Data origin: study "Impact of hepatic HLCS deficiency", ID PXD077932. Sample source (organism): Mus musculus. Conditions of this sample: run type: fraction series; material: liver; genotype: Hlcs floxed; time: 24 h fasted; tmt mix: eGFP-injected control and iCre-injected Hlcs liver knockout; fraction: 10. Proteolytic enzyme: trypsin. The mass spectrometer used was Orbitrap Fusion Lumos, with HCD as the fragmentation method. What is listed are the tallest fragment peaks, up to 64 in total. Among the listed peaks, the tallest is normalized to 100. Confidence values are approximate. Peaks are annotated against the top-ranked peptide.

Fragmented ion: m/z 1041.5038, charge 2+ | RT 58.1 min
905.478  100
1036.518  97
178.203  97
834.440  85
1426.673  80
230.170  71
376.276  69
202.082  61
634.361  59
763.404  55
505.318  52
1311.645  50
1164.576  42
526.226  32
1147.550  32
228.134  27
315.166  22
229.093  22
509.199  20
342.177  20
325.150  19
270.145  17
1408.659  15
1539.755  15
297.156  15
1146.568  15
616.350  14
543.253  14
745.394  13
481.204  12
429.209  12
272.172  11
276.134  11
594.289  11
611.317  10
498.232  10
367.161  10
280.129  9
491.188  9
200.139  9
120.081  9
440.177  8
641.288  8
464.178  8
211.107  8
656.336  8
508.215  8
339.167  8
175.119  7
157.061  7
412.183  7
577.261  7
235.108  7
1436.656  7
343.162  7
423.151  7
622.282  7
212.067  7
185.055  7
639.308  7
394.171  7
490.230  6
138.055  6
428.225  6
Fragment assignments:
y1 +K[TMT6plex] 376.276
y2 +E 505.318
y3 +E 634.361
y4 +E 763.404
y5 +A 834.440
y6 +A 905.478
y7 +M 1036.518
y8 +Q 1164.576
y9 +F 1311.645
y10 +D 1426.673
y11 +I 1539.755
b2 +SN 202.082
b3 +L 315.166
b4 +N 429.209
b5 +N 543.253
b6 +I 656.336
y3-H2O 616.350
y4-H2O 745.394
y8-H2O 1146.568
y8-NH3 1147.550
y10-H2O 1408.659
b2-NH3 185.055
b3-H2O 297.156
b4-NH3 412.183
b5-NH3 526.226
b6-NH3 639.308
NL-CO internal 200.139
NL internal 228.134
NN internal 229.093
FQ internal 276.134
NLN internal 342.177
NID internal 343.162
NIDF internal 490.230
immonium F 120.081
cleaved tag 230.170
Peptide: SNLNNIDFQMAAEEEK[TMT6plex]
Certainty: high, 99%
Formula: C85[13C]4H141N22[15N]O32S | Mass error: -0.4 ppm | Share of listed intensity explained: 76% | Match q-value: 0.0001 | From protein: Adenylosuccinate lyase (Adsl, P54822) | Position in protein: 67-82 | Protein's organism: Mus musculus